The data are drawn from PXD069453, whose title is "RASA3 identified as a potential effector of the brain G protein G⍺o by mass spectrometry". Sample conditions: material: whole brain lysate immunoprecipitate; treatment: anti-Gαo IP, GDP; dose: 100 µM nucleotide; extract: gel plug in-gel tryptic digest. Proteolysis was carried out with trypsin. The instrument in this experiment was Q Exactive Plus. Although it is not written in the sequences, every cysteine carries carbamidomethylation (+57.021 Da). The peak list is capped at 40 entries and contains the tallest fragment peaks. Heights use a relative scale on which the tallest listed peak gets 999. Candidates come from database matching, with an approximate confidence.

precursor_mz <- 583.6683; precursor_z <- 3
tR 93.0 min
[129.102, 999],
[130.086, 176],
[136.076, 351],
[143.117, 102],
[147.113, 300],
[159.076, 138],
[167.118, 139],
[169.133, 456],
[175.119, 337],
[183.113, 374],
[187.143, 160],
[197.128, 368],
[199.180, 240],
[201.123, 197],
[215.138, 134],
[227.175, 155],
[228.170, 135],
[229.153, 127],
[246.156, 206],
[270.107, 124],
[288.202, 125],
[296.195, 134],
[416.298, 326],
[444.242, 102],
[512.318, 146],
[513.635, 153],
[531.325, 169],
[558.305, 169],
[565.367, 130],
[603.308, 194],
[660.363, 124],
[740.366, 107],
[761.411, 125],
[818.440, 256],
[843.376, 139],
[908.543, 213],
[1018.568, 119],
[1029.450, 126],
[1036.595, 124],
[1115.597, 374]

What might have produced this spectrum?
[Gln->pyro-Glu]-QVPVVKPSLGTEDLRK
ID confidence: near certain

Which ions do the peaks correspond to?
* 129.102 = y1-18
* 130.086 = y1-17
* 147.113 = y1
* 183.113 = a2
* 296.195 = VPV internal
* 416.298 = y3
* 513.635 = y14^3
* 531.325 = y4
* 558.305 = y10^2
* 660.363 = y5
* 761.411 = y6
* 818.440 = y7
* 1018.568 = y9
* 1115.597 = y10